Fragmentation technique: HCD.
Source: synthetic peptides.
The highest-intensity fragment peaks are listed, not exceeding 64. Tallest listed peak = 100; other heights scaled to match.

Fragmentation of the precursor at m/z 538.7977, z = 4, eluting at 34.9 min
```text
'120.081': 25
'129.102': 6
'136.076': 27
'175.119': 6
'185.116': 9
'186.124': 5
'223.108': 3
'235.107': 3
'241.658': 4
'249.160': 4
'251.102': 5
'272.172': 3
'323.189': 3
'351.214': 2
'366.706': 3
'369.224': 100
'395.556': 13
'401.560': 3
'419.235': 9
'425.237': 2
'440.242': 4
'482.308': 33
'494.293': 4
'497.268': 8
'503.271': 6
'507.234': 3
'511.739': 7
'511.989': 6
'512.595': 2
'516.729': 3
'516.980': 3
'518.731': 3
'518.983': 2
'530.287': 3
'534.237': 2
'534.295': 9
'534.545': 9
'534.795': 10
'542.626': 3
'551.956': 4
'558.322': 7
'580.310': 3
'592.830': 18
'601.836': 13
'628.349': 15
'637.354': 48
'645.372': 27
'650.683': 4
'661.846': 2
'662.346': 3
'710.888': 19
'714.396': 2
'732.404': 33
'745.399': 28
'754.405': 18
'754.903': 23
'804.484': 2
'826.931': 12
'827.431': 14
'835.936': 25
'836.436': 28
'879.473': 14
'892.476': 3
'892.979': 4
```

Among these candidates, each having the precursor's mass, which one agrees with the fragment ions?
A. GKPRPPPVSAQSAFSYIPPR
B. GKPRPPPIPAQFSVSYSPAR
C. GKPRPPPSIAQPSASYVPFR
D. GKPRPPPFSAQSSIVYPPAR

Which one? A, GKPRPPPVSAQSAFSYIPPR. Tally of matched b and y ions: 24 for A, 2 for B, 3 for C and 2 for D.

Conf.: 99%
Explained peaks:
* 175.119 = y(1)
* 272.172 = y(2)
* 369.224 = y(3)
* 185.116 = y(3)²⁺
* 482.308 = y(4)
* 241.658 = y(4)²⁺
* 645.372 = y(5)
* 323.189 = y(5)²⁺
* 732.404 = y(6)
* 366.706 = y(6)²⁺
* 879.473 = y(7)
* 440.242 = y(7)²⁺
* 186.124 = b(2)
* 494.293 = b(10)²⁺
* 558.322 = b(11)²⁺
* 601.836 = b(12)²⁺
* 401.560 = b(12)³⁺
* 637.354 = b(13)²⁺
* 425.237 = b(13)³⁺
* 710.888 = b(14)²⁺
* 754.405 = b(15)²⁺
* 503.271 = b(15)³⁺
* 835.936 = b(16)²⁺
* 892.476 = b(17)²⁺
* 351.214 = y(3)-H2O
* 628.349 = y(5)-NH3
* 714.396 = y(6)-H2O
* 592.830 = b(12)-H2O²⁺
* 745.399 = b(15)-H2O²⁺
* 826.931 = b(16)-H2O²⁺
* 534.295 = precursor-H2O⁴⁺
* 534.545 = precursor-NH3⁴⁺
* 223.108 = int. SY-CO
* 235.107 = int. FS
* 251.102 = int. SY
* 580.310 = int. PPVSAQ
* 120.081 = imm F
* 136.076 = imm Y
* 534.795 = precursor-NH3⁴⁺ M+1
* 754.903 = b(15)²⁺ M+1
* 827.431 = b(16)-H2O²⁺ M+1
* 836.436 = b(16)²⁺ M+1
* 892.979 = b(17)²⁺ M+1